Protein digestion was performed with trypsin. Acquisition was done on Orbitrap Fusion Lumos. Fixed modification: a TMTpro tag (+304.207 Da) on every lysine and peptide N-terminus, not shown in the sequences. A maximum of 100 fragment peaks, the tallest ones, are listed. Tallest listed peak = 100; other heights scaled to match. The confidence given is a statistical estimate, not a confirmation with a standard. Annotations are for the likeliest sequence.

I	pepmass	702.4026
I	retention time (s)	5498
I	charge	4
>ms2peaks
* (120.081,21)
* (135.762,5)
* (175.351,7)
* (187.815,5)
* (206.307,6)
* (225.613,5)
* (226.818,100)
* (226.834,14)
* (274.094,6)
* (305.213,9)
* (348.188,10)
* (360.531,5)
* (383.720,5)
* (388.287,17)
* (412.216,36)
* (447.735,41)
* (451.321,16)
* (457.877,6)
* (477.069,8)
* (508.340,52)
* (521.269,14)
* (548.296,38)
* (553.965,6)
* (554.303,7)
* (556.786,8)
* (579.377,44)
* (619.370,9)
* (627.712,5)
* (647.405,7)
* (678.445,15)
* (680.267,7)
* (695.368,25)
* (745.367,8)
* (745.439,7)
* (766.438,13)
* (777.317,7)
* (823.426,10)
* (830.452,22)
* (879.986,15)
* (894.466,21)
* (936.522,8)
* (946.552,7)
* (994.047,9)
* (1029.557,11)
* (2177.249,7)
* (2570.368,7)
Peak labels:
  120.081 imm(F)
  305.213 whole tag
  451.321 y1
  508.340 y2
  548.296 b3
  579.377 y3
  619.370 int. ADK
  647.405 int. DKV
  678.445 y4
  695.368 b4
  766.438 int. FADK
  823.426 b5
  830.452 b10 2+
  879.986 b11 2+
  894.466 b6
  936.522 b12 2+
  994.047 b13 2+
  1029.557 b14 2+
Possible sequences:
* DAGFQAFADKVLDAAVAGK: high
Chemical formula: C109[13C]21H207N25[15N]6O36
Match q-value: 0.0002
Observed mass: 2805.581 Da
Order taken from the database: D1-G3, F7-K10